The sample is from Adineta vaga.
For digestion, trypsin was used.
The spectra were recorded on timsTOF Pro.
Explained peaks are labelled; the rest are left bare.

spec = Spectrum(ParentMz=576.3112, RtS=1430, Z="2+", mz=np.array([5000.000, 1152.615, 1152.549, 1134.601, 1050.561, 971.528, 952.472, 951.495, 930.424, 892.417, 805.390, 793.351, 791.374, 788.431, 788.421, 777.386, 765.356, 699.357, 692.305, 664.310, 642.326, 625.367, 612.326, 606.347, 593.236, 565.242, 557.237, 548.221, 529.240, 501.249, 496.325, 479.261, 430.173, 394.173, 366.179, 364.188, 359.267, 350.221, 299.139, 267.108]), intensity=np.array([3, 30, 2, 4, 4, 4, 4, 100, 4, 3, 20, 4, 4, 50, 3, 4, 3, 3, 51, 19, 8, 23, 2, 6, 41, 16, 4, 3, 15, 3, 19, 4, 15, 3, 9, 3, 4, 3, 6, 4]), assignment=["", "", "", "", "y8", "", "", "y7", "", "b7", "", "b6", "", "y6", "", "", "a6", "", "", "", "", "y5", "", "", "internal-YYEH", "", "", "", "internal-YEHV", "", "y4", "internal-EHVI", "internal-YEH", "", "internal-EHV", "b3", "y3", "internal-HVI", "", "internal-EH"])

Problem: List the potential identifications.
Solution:
1. TVYYEHVIK: 0.99

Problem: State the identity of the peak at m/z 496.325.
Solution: At m/z 496.325 the ion is y4, which denotes the last 4 residues (HVIK), charge 1+.

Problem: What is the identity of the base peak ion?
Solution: m/z 951.495 represents y7, namely the last 7 residues (YYEHVIK), charge 1+.